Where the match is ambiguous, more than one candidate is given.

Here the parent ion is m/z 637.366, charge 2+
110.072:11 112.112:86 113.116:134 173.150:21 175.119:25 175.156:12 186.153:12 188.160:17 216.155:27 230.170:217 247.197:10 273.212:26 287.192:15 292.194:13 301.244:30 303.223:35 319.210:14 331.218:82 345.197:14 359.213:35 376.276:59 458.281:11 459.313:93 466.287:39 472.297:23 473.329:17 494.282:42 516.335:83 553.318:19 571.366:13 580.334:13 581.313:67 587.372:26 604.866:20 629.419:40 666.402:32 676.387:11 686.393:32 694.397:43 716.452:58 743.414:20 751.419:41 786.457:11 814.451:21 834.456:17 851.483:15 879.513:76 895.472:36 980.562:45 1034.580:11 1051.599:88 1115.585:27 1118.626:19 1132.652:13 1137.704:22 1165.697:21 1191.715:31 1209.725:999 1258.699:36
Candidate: (+229.16)-TYSLGM(+15.99)K(+229.16)
Confidence in the match: strong, 90%
Modified residues: a TMT 6/10/11-plex tag on the N-terminus, oxidation on M6 and a TMT 6/10/11-plex tag on K7
Elemental formula: C51[13C]8H98N10[15N]2O16S
Explained intensity: 34%
Backbone bonds with an ion: 6 of 6
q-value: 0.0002
Measured neutral mass: 1272.717 Da
Peak annotations: 376.28 = y1, 580.33 = y3, 331.22 = b1, 494.28 = b2, 581.31 = b3, 694.40 = b4, 751.42 = b5, 459.31 = y2-CH4SO, 516.34 = y3-CH4SO, 629.42 = y4-CH4SO, 716.45 = y5-CH4SO, 879.51 = y6-CH4SO, 676.39 = b4-H2O, 834.46 = b6-CH4SO, 303.22 = a1, 466.29 = a2, 553.32 = a3, 666.40 = a4, 230.17 = cleaved tag

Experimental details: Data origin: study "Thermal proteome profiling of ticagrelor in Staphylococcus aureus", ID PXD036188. The sample comes from Staphylococcus aureus. Sample details: tmt mix: ticagrelor doses and temperatures (2D thermal proteome profiling). The proteins underwent trypsin digestion. Spectra from Q Exactive.